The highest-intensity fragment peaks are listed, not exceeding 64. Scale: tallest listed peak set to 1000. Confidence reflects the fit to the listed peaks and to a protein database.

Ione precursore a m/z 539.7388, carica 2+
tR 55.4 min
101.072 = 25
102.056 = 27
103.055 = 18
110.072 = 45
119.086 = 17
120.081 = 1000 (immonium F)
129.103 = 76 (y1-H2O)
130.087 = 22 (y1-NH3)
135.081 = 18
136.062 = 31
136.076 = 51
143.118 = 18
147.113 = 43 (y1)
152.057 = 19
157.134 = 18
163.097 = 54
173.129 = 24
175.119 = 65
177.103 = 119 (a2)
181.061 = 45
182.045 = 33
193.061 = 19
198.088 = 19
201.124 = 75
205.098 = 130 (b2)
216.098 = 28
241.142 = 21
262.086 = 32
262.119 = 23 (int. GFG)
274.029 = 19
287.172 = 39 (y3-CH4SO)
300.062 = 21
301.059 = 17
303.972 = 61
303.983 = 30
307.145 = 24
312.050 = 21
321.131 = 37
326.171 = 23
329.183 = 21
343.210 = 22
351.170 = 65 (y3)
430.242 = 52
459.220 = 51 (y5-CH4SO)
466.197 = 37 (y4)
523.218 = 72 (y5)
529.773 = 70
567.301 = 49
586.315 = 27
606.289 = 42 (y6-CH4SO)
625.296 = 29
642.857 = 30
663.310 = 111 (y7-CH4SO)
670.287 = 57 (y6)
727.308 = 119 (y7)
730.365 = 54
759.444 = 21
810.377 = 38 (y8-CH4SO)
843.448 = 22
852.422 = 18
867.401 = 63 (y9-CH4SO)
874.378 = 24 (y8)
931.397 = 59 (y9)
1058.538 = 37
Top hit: FGFGFGN[+0.9840]GM[+15.9949]K, very high, 99%
Modifications: deamidation on N7 and oxidation on M9
Formula: C50H67N11O14S
Cleavages seen: 8 of 9
Stretches of unproven order: G8-M9

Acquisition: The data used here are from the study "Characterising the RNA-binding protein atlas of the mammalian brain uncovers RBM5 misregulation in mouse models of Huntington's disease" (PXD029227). The sample was prepared from Mus musculus. Recorded for this sample: material: brain hemisphere dissociated cells; genotype: wild type (R6/2 littermate); treatment: UV cross-linked (254 nm); extract: oligo(dT) pull-down of RNA-bound peptides; method: Q Exactive HF, C18 nanoLC, DDA. Digestion: trypsin. The data were collected using HCD fragmentation.